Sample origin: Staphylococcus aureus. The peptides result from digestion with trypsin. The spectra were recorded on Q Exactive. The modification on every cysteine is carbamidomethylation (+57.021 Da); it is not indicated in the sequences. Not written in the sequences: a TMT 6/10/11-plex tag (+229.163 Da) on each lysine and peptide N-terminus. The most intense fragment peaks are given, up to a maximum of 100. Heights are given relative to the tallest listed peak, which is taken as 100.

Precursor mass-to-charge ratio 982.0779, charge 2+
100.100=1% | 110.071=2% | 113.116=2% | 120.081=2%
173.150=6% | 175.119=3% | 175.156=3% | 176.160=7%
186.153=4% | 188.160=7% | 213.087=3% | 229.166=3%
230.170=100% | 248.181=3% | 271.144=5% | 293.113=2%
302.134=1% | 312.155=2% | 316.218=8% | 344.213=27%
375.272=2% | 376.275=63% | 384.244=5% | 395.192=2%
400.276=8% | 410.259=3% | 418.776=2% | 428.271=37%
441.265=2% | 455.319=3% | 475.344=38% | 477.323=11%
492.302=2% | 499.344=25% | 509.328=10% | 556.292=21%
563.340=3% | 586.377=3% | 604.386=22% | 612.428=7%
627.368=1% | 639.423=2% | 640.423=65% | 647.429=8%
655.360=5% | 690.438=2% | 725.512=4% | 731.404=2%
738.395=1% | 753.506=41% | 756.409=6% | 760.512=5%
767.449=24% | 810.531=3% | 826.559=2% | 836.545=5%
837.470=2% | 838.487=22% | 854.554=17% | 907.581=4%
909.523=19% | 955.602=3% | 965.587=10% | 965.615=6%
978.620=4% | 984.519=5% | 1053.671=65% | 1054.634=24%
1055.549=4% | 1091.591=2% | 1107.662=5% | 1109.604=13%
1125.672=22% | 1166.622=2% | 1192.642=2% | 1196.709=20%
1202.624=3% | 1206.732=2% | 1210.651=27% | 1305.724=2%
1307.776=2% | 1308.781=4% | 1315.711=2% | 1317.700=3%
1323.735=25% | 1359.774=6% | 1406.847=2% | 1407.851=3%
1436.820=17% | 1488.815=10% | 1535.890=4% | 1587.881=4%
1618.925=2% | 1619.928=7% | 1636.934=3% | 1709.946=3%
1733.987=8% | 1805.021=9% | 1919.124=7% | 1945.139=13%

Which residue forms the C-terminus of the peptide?
Lysine, symbol K.

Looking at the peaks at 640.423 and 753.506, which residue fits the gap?
The interval measures 113.083 and matches leucine or isoleucine (L/I), residue mass 113.084.

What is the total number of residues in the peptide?
Peptide length = 14 residues.

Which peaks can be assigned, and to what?
376.275,y1
475.344,y2
604.386,y3
767.449,y4
838.487,y5
909.523,y6
1109.604,y8
1210.651,y9
1323.735,y10
1436.820,y11
1535.890,y12
1636.934,y13
428.271,b2
640.423,b4
753.506,b5
854.554,b6
1054.634,b8
1125.672,b9
1196.709,b10
1359.774,b11
1488.815,b12
1587.881,b13
586.377,y3-H2O
1091.591,y8-H2O
1192.642,y9-H2O
1305.724,y10-H2O
1618.925,y13-H2O
410.259,b2-H2O
509.328,b3-H2O
836.545,b6-H2O
965.587,b7-H2O
1107.662,b9-H2O
400.276,a2
499.344,a3
612.428,a4
725.512,a5
826.559,a6
293.113,internal YE
302.134,internal TEA
230.170,whole tag

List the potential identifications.
PTVILTEAAAYEVK
Match confidence: 0.99

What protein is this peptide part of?
Iron binding protein from the HesB_IscA_SufA family (sufA, A0A390C0L7), residues 2 to 15 (other genes whose proteins hold it: 5).

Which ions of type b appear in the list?
b2, b4, b5, b6, b8, b9, b10, b11, b12 and b13.

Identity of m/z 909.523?
The m/z 909.523 peak is y6, meaning the last 6 residues (AAYEVK), charge 1+.